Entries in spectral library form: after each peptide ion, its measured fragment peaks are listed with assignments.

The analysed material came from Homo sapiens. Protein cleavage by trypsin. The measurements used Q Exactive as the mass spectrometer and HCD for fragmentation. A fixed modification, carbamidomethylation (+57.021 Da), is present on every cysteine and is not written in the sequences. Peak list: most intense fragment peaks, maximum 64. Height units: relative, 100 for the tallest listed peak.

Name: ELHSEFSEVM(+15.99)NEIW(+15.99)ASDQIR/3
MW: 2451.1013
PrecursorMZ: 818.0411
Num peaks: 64
101.07 6 immonium Q
102.06 12 a1
110.07 49 immonium H
120.08 28 immonium F
129.10 47
133.04 11
136.08 18
147.11 12
155.12 7
175.12 38 y1
183.11 13
185.16 7
200.14 58
226.08 13 int. NE-H2O
228.13 54
244.09 21 int. NE
244.16 15
251.15 11 int. LH
262.08 20 int. M(+15.99)N
275.08 13
290.08 6
303.88 20
327.20 47
391.13 15 int. M(+15.99)NE
404.12 11
416.26 19 y3
437.21 35 y7-H2O++
531.29 11 y4
555.26 16
587.62 20
596.27 12 b5
618.32 35 y5
689.36 68 y6
690.30 7
724.80 16 b12++
741.34 19
743.34 19 b6
784.38 12
790.38 12
830.37 11 b7
832.39 13
873.42 65 y7-H2O
879.41 7
880.93 41
881.43 59
891.43 100 y7
941.40 24 b8-H2O
958.97 6
959.39 32
960.43 15
960.79 22
963.41 6
1004.51 63 y8
1017.48 12
1040.46 6 b9-H2O
1058.47 44 b9
1119.50 6
1122.52 33
1130.55 6
1133.56 7 y9
1205.51 22 b10
1247.60 14 y10
1316.59 11
1448.59 17 b12
Probability: 90%

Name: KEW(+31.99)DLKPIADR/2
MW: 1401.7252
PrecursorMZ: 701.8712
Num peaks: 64
101.11 4 a1
110.07 4
112.09 2 immonium R-NH3
129.10 35
175.12 47 y1
175.46 2
213.12 2
240.13 13 b2-H2O
241.12 3 b2-NH3
244.17 2
257.16 6
258.14 6 b2
275.17 5
290.15 4 y2
322.13 2
334.10 4 int. W(+31.99)D
342.18 8
361.18 7 y3
430.27 4
445.13 6 int. EW(+31.99)D-H2O
447.19 2 int. W(+31.99)DL
463.14 6 int. EW(+31.99)D
474.27 3 y4
476.21 6 b3
511.29 2
545.23 7
554.29 4 y5-NH3
564.79 7 y9-NH3++
571.32 100 y5
573.23 4 b4-H2O
573.30 12 y9++
574.21 6 b4-NH3
576.23 2 int. EW(+31.99)DL
585.37 3
586.37 21
591.24 22 b4
628.82 6 y10-H2O++
637.82 19 y10++
676.33 8 a5
683.39 3
683.86 4
684.36 5
684.85 3
686.31 3 b5-H2O
687.30 3 b5-NH3
687.87 4
692.86 16 precursor-H2O++
693.36 33 precursor-NH3++
699.41 31 y6
704.32 13 b5
812.50 39 y7
815.40 2 b6-NH3
832.42 26 b6
869.52 3
889.43 3
927.52 20 y8
943.47 2
1042.56 3 b8
1080.53 2
1128.57 20 y9-NH3
1145.59 20 y9
1228.62 12 b10
1256.63 4 y10-H2O
1274.64 24 y10
Probability: 90%